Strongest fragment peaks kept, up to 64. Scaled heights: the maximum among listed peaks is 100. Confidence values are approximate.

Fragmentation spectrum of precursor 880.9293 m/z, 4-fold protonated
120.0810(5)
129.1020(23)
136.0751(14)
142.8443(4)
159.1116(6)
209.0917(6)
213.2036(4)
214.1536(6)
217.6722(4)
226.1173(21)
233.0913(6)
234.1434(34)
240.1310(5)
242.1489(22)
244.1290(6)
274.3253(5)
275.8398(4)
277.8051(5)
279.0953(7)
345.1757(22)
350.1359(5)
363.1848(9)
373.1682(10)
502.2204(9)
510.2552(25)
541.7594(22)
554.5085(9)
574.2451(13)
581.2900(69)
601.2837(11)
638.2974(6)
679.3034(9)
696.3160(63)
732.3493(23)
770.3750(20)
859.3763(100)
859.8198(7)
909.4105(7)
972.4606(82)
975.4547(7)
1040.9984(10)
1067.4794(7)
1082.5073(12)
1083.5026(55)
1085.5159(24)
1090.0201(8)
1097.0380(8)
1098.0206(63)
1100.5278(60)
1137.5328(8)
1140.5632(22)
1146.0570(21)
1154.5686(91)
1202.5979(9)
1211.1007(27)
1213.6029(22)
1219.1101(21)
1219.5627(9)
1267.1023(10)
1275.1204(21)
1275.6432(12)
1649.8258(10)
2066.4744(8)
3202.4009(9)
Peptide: DKEEVKNEISVMNQLDHANLIQLYDAFESK
Confidence in the match: 99%
Modified residues: none
Formula: C153H242N40O53S
Calculated mass: 3519.7192 Da
Matched intensity: 78%
Bonds covered: 16 of 29
Neutral mass: 3519.688 Da
Order not fixed by the main ion series: D1-K2, K6-E8, I9-A18, S29-K30
Fragment ions:
* 120.0810 = immonium F
* 129.1020 = y1-H2O
* 136.0751 = immonium Y
* 214.1536 = int QL-CO
* 226.1173 = b2-H2O
* 234.1434 = y2
* 242.1489 = int QL
* 244.1290 = b2
* 279.0953 = int YD
* 345.1757 = a3
* 350.1359 = int YDA
* 363.1848 = y3
* 373.1682 = b3
* 502.2204 = b4
* 510.2552 = y4
* 541.7594 = y9-H2O^2+
* 581.2900 = y5
* 601.2837 = b5
* 696.3160 = y6
* 732.3493 = b19^3+
* 859.3763 = y7
* 972.4606 = b8
* 1040.9984 = b18^2+
* 1082.5073 = y9-H2O
* 1083.5026 = y9-NH3
* 1098.0206 = b19^2+
* 1100.5278 = y9
* 1146.0570 = b20-NH3^2+
* 1154.5686 = b20^2+
* 1202.5979 = b21-NH3^2+
* 1211.1007 = b21^2+
* 1213.6029 = y10
* 1275.1204 = b22^2+

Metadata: The sample is from Homo sapiens. Peptides were generated by digestion with trypsin. The peptide ions were fragmented by HCD.